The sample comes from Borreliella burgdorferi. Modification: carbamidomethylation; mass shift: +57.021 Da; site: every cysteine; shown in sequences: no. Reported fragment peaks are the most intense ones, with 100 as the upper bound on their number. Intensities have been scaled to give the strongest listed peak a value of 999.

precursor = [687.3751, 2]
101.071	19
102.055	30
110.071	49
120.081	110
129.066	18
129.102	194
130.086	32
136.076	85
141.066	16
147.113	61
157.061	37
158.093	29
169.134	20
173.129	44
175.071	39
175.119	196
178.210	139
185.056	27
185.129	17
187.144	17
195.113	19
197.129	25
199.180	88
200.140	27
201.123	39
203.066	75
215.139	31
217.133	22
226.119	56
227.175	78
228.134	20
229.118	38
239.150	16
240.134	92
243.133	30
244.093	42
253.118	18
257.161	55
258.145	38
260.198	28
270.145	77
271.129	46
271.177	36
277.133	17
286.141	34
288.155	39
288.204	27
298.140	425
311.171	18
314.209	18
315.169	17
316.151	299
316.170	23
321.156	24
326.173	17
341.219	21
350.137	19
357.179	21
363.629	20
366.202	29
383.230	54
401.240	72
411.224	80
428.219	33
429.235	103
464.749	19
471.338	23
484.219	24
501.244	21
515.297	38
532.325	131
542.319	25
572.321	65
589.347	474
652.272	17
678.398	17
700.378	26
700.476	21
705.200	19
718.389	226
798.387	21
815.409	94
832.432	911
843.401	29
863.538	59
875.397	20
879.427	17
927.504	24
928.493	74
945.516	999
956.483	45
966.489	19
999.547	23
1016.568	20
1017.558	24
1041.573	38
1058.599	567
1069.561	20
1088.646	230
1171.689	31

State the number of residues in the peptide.
It has 12 residues.

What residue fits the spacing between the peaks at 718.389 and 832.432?
Observed 114.043, residue mass 114.043, matched to asparagine (N).

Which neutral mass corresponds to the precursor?
Evaluating 2 × (m/z − 1.00728) gives 1372.736 Da.

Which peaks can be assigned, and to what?
y1 at 175.119 | y2 at 288.204 | y4 at 532.325 | y5 at 589.347 | y6 at 718.389 | y7 at 832.432 | y8 at 945.516 | y9 at 1058.599 | y10 at 1171.689 | b2 at 203.066 | b3 at 316.151 | b4 at 429.235 | b5 at 542.319 | y1-NH3 at 158.093 | y2-NH3 at 271.177 | y4-NH3 at 515.297 | y5-NH3 at 572.321 | y6-H2O at 700.378 | y7-NH3 at 815.409 | y8-H2O at 927.504 | y8-NH3 at 928.493 | y8-NH3++ at 464.749 | y9-NH3 at 1041.573 | b2-H2O at 185.056 | b3-H2O at 298.140 | b4-H2O at 411.224 | a2 at 175.071 | a3 at 288.155 | a4 at 401.240 | internal SI-CO at 173.129 | internal IL-CO at 199.180 | internal LN-CO at 200.140 | internal SI at 201.123 | internal IL at 227.175 | internal LN at 228.134 | internal NE at 244.093 | internal SIL at 314.209 | internal LLN at 341.219 | internal LNE at 357.179 | imm(E) at 102.055 | imm(F) at 120.081

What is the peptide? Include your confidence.
N[+0.9840]SILLNEGPFIR (firm, 99%)

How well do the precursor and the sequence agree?
Computed m/z 687.3748, giving +0.4 ppm error.

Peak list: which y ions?
y1, y2, y4, y5, y6, y7, y8, y9 and y10.

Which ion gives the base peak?
m/z 945.516 is identified as y8, representing the last 8 residues (LNEGPFIR), charge 1+.